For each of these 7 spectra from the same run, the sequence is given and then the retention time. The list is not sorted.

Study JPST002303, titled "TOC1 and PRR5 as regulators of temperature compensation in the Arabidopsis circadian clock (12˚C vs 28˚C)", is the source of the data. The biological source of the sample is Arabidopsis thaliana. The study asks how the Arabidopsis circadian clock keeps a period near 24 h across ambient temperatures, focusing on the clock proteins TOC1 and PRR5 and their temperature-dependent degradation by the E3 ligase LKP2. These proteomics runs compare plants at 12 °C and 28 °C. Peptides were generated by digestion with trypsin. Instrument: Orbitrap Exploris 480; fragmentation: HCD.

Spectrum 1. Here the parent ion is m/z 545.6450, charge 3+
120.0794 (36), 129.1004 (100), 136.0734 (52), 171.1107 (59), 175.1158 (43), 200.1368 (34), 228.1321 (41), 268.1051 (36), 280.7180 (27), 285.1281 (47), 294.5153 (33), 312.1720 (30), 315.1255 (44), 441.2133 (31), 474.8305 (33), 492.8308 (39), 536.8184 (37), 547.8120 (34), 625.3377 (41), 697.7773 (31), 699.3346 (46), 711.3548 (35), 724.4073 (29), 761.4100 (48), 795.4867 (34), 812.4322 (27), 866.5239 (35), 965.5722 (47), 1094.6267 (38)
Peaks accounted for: 175.1158 y1+ +R, 312.1720 y2+ +H, 441.2133 y3+ +E, 795.4867 y6+ +LKL, 866.5239 y7+ +A, 965.5722 y8+ +V, 1094.6267 y9+ +E, 547.8120 y9++, 761.4100 y14++, 171.1107 b2+ +IG, 315.1255 int. GADA
Peptide: IGADAIEVALKLEHR
Conf.: near certain, 99%
Other candidates: none
Retention time: 69.9 min

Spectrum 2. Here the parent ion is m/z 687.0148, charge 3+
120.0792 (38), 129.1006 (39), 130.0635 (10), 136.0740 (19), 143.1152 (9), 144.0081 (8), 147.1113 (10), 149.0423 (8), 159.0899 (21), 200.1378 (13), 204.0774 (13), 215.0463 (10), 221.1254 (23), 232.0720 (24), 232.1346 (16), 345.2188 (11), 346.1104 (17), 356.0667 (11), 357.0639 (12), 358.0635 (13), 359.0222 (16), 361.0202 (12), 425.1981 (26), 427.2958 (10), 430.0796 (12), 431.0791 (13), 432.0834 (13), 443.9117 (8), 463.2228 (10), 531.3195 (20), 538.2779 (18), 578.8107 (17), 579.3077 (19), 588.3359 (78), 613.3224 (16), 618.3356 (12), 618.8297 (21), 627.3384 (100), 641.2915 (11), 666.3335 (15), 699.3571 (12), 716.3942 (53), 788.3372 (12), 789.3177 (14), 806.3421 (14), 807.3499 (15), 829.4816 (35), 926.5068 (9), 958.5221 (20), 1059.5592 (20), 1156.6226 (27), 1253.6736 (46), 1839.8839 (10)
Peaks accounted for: 232.1346 y2+ +GR, 345.2188 y3+ +L, 531.3195 y5+ +SV, 588.3359 y6+ +G, 716.3942 y7+ +Q, 829.4816 y8+ +L, 958.5221 y9+ +E, 1059.5592 y10+ +T, 1156.6226 y11+ +P, 578.8107 y11++, 1253.6736 y12+ +P, 627.3384 y12++, 232.0720 b2+ +AC[Carbamidomethyl], 346.1104 b3+ +N, 806.3421 b7+, 699.3571 y7-NH3+, 618.3356 y12-H2O++, 618.8297 y12-NH3++, 641.2915 b6-H2O+, 788.3372 b7-H2O+, 789.3177 b7-NH3+, 204.0774 a2+, 425.1981 int. PPTE, 538.2779 int. PPTEL, 666.3335 int. PPTELQ, 579.3077 y11++ isotope
Peptide: AC[Carbamidomethyl]NLSLM[Oxidation]PPTELQGSVLGR
Conf.: near certain, 99%
Other candidates: none
Retention time: 74.5 min

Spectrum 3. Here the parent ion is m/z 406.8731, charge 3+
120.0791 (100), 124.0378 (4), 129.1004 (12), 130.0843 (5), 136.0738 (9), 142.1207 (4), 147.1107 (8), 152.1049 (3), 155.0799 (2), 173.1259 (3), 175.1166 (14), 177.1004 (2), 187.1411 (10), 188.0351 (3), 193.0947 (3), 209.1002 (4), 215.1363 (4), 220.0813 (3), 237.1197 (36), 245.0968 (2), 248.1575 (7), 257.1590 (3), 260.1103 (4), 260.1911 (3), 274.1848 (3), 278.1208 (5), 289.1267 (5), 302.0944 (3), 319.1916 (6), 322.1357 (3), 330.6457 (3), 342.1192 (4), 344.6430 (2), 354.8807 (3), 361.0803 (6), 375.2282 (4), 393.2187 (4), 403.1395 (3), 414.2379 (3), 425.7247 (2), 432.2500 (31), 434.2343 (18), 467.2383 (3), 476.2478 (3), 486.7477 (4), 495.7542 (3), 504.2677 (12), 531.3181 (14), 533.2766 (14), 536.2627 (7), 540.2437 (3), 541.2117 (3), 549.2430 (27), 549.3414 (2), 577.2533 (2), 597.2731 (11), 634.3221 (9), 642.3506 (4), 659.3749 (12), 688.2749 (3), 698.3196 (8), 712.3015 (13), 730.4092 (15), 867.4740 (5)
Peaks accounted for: 175.1166 y1+ +R, 274.1848 y2+ +V, 375.2282 y3+ +T, 432.2500 y4+ +G, 531.3181 y5+ +V, 659.3749 y6+ +Q, 730.4092 y7+ +A, 867.4740 y8+ +H, 434.2343 y8++, 536.2627 y10++ +GM[Oxidation], 245.0968 b4++, 688.2749 b6+ +AQ, 344.6430 b6++, 257.1590 y2-NH3+, 414.2379 y4-H2O+, 642.3506 y6-NH3+, 425.7247 y8-NH3++, 504.2677 y10-CH4SO++, 177.1004 a2+, 209.1002 int. HA, 342.1192 int. GM[Oxidation]H, 120.0791 immonium F
Peptide: FGM[Oxidation]HAQVGTVR
Conf.: near certain, 99%
Other candidates: none
Retention time: 17.3 min

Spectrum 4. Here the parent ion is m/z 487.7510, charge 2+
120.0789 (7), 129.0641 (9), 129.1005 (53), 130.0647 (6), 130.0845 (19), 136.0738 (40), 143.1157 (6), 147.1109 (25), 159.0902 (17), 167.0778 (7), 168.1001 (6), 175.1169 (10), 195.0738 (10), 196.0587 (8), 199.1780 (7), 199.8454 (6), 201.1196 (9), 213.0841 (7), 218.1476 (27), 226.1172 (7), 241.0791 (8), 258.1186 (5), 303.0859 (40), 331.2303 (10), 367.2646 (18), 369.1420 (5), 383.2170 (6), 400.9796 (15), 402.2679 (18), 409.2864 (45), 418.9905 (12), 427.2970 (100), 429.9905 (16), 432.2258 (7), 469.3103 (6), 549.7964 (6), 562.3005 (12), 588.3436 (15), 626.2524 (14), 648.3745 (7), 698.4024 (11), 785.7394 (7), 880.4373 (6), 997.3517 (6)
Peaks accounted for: 147.1109 y1+ +K, 218.1476 y2+ +A, 331.2303 y3+ +L, 402.2679 y4+ +A, 588.3436 y5+ +W, 129.1005 y1-H2O+, 130.0845 y1-NH3+, 201.1196 y2-NH3+, 241.0791 b2-NH3+, 626.2524 b5-H2O+, 159.0902 immonium W
Peptide: QEEWALAK
Conf.: near certain, 99%
Other candidates: none
Retention time: 33.6 min

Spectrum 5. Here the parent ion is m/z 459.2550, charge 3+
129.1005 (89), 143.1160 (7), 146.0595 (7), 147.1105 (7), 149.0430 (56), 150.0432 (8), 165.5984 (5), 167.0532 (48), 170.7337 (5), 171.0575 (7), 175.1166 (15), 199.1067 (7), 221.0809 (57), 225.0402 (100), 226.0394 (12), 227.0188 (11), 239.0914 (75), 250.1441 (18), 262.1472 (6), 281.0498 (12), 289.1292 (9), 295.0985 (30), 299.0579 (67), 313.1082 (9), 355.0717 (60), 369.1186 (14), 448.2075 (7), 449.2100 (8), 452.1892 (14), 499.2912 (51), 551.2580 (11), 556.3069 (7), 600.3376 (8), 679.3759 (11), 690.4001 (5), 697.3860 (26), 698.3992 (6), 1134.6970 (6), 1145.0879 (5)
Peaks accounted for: 175.1166 y1+ +R, 499.2912 y4+ +PVQ, 600.3376 y5+ +T, 697.3860 y6+ +P, 289.1292 b2+ +C[Carbamidomethyl]K, 452.1892 b3+ +Y, 551.2580 b4+ +V, 679.3759 y6-H2O+
Peptide: C[Carbamidomethyl]KYVKPTPVQR
Conf.: near certain, 99%
Other candidates: none
Retention time: 12.7 min

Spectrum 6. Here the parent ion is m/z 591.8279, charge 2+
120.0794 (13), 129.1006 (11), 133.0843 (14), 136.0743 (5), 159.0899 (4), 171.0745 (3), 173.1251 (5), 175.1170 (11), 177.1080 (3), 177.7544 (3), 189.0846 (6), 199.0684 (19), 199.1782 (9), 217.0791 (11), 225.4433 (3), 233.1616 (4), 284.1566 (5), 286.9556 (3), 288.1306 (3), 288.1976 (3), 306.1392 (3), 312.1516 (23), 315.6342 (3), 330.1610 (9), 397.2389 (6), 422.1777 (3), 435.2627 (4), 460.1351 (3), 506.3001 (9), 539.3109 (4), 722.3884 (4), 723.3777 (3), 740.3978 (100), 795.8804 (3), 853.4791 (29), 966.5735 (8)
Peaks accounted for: 175.1170 y1+ +R, 288.1976 y2+ +L, 435.2627 y3+ +F, 506.3001 y4+ +A, 740.3978 y6+ +FS, 853.4791 y7+ +I, 966.5735 y8+ +L, 217.0791 b2+ +ES, 330.1610 b3+ +L, 722.3884 y6-H2O+, 723.3777 y6-NH3+, 199.0684 b2-H2O+, 312.1516 b3-H2O+, 189.0846 a2+, 288.1306 int. FSA-H2O, 306.1392 int. FSA, 120.0794 immonium F
Peptide: ESLIFSAFLR
Conf.: near certain, 99%
Other candidates: none
Retention time: 86.3 min

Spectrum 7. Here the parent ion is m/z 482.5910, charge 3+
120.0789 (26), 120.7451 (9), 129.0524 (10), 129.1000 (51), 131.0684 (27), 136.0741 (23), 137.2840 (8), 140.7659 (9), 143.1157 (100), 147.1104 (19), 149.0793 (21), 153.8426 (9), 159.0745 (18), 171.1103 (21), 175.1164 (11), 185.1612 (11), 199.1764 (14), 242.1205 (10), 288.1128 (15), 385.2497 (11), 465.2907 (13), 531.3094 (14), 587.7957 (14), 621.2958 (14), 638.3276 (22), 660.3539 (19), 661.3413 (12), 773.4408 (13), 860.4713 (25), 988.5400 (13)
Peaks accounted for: 147.1104 y1+ +K, 531.3094 y4+ +DRL, 660.3539 y5+ +E, 773.4408 y6+ +L, 860.4713 y7+ +S, 988.5400 y8+ +Q, 587.7957 y10++ +GE, 638.3276 y11++ +T, 171.1103 b2+ +GI, 129.1000 y1-H2O+, 143.1157 a2+, 288.1128 int. TGE
Peptide: GITGEQSLEDRLK
Conf.: near certain, 99%
Other candidates: none
Retention time: 39.0 min